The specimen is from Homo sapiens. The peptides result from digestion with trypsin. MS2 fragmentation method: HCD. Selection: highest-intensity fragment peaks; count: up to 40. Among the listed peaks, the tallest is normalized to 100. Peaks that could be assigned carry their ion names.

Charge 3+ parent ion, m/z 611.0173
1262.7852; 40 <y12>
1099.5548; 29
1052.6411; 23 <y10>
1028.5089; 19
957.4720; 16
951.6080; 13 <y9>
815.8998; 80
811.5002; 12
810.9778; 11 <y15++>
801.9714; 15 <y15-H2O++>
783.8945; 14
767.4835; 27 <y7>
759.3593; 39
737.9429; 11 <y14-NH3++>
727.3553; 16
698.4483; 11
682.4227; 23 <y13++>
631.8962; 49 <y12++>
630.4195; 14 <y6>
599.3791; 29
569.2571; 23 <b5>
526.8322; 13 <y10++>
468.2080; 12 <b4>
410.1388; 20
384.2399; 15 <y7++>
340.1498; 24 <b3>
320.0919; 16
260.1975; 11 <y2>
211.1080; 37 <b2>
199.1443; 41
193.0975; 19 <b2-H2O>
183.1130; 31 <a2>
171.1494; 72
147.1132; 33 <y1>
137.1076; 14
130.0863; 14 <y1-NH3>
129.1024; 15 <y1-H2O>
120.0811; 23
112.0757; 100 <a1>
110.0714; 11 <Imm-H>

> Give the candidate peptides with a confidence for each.
(ac)-PAEQTPLTALHVASLIK
Assignment confidence: high, 99%
Close rivals: none

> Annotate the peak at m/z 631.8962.
The ion y12++ gives the peak at m/z 631.8962; it corresponds to the last 12 residues (PLTALHVASLIK), charge 2+.